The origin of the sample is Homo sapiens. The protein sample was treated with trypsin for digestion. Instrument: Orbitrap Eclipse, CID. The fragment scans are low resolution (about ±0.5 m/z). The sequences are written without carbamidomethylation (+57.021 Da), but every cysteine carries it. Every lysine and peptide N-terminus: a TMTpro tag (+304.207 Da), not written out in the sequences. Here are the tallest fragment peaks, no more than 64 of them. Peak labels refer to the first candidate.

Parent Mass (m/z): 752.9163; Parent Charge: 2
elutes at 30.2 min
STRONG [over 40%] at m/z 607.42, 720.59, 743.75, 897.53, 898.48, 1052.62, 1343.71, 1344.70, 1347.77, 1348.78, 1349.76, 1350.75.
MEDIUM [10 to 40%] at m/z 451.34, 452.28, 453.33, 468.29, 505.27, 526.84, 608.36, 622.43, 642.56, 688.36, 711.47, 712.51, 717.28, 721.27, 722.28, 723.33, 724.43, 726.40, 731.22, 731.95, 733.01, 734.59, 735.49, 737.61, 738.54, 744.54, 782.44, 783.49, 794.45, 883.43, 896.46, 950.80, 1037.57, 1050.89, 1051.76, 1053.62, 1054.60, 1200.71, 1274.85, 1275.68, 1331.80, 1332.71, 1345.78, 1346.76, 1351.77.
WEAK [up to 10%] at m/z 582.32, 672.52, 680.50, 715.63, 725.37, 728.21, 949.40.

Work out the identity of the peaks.
y1 = 451.34, y3 = 622.43, y4 = 723.33, y5 = 794.45, y7 = 1037.57, b1 = 468.29, b2 = 582.32, b3 = 711.47, b4 = 782.44, b5 = 883.43, prec-18^2 = 743.75, b3 iso1 = 712.51, y4 iso1 = 724.43, b4 iso1 = 783.49

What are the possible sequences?
YNEATGNK, probability 99%

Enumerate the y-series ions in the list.
y1, y3, y4, y5 and y7.

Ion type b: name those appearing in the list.
b1, b2, b3, b4 and b5.